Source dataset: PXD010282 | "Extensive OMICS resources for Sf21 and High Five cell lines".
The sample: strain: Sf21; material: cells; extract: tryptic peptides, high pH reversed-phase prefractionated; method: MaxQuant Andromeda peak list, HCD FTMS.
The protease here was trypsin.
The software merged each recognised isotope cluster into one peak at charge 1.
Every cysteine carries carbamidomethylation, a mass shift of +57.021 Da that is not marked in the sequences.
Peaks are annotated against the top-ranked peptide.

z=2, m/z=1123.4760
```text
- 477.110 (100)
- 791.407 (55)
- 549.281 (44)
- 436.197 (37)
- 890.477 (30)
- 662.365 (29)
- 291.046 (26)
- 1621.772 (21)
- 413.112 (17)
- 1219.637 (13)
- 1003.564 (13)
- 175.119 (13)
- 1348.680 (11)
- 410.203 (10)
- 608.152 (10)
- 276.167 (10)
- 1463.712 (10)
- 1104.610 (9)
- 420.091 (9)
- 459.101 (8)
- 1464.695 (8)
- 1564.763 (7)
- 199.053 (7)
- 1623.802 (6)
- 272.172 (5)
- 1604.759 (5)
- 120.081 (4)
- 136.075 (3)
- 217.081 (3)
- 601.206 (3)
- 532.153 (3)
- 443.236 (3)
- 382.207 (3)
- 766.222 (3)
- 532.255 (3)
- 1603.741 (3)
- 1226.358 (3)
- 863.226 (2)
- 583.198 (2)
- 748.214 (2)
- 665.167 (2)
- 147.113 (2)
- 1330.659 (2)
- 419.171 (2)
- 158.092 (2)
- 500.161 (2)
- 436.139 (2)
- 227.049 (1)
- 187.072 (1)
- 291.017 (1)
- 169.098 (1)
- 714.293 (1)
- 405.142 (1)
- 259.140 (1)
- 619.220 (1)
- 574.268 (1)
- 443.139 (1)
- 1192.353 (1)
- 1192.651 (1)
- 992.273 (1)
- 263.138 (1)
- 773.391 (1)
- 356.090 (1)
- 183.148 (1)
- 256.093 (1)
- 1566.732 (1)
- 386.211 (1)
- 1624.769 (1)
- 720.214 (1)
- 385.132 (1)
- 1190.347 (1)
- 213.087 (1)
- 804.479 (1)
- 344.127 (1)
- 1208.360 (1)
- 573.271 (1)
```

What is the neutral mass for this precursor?
By the relation M = (m/z − 1.00728) × 2, M is 2244.937 Da.

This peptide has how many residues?
19 residues in total.

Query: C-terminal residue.
R = arginine.

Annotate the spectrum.
y1 +R (175.119) | y2 +T (276.167) | y3 +C (436.197) | y4 +L (549.281) | y5 +I (662.365) | y6 +E (791.407) | y7 +V (890.477) | y8 +L (1003.564) | y9 +T (1104.610) | y10 +D (1219.637) | y11 +E (1348.680) | y12 +D (1463.712) | y13 +T (1564.763) | y14 +G (1621.772) | y1-NH3 (158.092) | y2-NH3 (259.140) | y3-NH3 (419.171) | y4-NH3 (532.255) | y6-H2O (773.391) | y11-H2O (1330.659) | y14-NH3 (1604.759) | internal EG (187.072) | internal TD (217.081) | internal MGTD (405.142)

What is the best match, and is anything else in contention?
1) CM[Oxidation]EGMGTDEDTLVEILCTR | 98%